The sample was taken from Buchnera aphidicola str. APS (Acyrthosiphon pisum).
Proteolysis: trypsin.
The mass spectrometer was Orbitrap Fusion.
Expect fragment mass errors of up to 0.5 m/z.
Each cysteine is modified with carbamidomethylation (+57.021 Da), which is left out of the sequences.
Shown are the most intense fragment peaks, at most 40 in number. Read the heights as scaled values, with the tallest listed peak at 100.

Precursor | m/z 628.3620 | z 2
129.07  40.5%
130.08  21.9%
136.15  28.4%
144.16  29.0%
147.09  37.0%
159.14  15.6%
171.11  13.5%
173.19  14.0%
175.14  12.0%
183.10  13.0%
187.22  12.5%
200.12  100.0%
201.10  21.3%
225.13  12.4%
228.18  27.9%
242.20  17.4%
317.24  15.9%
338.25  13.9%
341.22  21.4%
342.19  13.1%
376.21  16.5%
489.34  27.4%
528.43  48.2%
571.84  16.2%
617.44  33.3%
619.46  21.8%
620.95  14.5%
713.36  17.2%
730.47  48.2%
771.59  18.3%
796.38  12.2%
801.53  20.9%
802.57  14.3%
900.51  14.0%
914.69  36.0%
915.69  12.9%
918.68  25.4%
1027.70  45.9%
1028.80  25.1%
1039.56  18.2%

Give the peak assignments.
* 147.09 = y1+
* 317.24 = y3+
* 771.59 = y7+
* 918.68 = y8+
* 528.43 = y9++
* 571.84 = y10++
* 201.10 = b2+
* 338.25 = b3+
* 713.36 = b6+
* 129.07 = y1-H2O+
* 242.20 = y2-H2O+
* 900.51 = y8-H2O+
* 183.10 = b2-H2O+
* 173.19 = a2+
* 619.46 = precursor-H2O++

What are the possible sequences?
LSHFNNIIGIK (0.99)

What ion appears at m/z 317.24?
The ion y3+ gives the peak at m/z 317.24; it corresponds to the last 3 residues (GIK), charge 1+.